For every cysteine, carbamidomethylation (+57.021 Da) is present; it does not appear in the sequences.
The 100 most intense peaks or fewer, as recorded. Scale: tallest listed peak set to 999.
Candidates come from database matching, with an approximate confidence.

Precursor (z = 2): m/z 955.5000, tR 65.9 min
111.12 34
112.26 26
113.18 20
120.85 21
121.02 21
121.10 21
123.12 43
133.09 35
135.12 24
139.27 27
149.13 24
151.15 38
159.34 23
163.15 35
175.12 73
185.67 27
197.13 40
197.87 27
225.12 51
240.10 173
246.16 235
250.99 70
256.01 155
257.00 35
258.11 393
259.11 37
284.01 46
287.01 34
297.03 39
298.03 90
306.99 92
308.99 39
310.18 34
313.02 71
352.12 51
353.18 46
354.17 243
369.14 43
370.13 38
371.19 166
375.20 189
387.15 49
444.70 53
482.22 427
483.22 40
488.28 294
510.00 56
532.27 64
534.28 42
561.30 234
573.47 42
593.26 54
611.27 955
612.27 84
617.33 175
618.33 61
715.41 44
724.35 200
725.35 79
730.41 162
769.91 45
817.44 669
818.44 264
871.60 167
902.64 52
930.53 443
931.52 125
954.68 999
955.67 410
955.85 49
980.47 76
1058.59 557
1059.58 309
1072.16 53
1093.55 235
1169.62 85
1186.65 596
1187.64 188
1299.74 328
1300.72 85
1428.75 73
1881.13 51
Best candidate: [Gln->pyro-Glu]-QLEQELQQLSLELEAR, near certain
Modifications: cyclisation to pyroglutamate on the N-terminus; Formula: C82H136N22O30; Calculated mass: 1908.9793 Da; Precursor mass error: +3.2 ppm; Intensity explained: 65%; Protein match: Leucine zipper putative tumor suppressor 2 (LZTS2, Q9BRK4); Order taken from the database: Q1-L2
Interpreted peaks: y1 at 175.12, a2 at 197.13, b2 at 225.12, int EQ-18 at 240.10, y2 at 246.16, int EQ at 258.11, int EQ M+1 at 259.11, int LEQ-18 at 353.18, b3 at 354.17, int EQE-18 at 369.14, int LEQ at 371.19, y3 at 375.20, int EQE at 387.15, b4 at 482.22, b4 M+1 at 483.22, y4 at 488.28, b5-18 at 593.26, b5 at 611.27, b5 M+1 at 612.27, y5 at 617.33, y5 M+1 at 618.33, b6 at 724.35, b6 M+1 at 725.35, y6 at 730.41, y13-18^2+ at 769.91, y7 at 817.44, y7 M+1 at 818.44, y8 at 930.53, y8 M+1 at 931.52, b8 at 980.47, y9 at 1058.59, b9 at 1093.55, y10-17 at 1169.62, y10 at 1186.65, y11 at 1299.74

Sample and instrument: Material from Homo sapiens was analysed. Proteolysis was carried out with trypsin. Fragmentation: HCD.